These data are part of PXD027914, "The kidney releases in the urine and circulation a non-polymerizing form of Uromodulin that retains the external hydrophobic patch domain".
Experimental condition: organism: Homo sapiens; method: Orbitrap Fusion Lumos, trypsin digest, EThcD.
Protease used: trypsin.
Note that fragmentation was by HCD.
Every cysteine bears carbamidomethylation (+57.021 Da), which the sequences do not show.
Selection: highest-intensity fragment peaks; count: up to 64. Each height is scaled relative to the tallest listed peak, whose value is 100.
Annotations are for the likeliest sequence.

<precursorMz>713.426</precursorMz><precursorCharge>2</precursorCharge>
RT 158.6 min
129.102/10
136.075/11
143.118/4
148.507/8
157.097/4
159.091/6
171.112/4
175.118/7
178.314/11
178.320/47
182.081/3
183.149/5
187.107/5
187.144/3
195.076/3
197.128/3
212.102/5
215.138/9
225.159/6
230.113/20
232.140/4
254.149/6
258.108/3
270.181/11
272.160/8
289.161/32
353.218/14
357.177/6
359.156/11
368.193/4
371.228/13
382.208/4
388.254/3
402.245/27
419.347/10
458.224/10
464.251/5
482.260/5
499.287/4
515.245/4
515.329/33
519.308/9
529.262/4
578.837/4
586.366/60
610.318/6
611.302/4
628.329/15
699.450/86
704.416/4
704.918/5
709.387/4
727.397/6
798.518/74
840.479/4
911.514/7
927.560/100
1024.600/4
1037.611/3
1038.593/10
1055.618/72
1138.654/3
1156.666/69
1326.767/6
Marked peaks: 175.118 (y1) | 232.140 (y2) | 289.161 (y3) | 402.245 (y4) | 515.329 (y5) | 586.366 (y6) | 699.450 (y7) | 798.518 (y8) | 927.560 (y9) | 1055.618 (y10) | 1156.666 (y11) | 578.837 (y11²⁺) | 1326.767 (y13) | 157.097 (b2) | 270.181 (b3) | 371.228 (b4) | 499.287 (b5) | 628.329 (b6) | 727.397 (b7) | 840.479 (b8) | 911.514 (b9) | 1024.600 (b10) | 1037.611 (y10-H2O) | 1038.593 (y10-NH3) | 519.308 (y10-H2O²⁺) | 1138.654 (y11-H2O) | 353.218 (b4-H2O) | 482.260 (b5-NH3) | 610.318 (b6-H2O) | 611.302 (b6-NH3) | 709.387 (b7-H2O) | 129.102 (a2) | 704.416 (prec-H2O²⁺) | 143.118 (internal GI-CO) | 171.112 (internal GI) | 187.144 (internal IT-CO) | 197.128 (internal IT-H2O) | 212.102 (internal TQ-H2O) | 215.138 (internal IT) | 230.113 (internal TQ) | 254.149 (internal GIT-H2O) | 258.108 (internal QE) | 272.160 (internal GIT) | 357.177 (internal QEV) | 359.156 (internal TQE) | 458.224 (internal TQEV) | 704.918 (prec-H2O²⁺ iso1)
Call: VGITQEVLALLGGR [50%]; VGITQEVLAILGGR [50%]
I/L variants: identical fragment masses.
Neutral mass: 1424.837 Da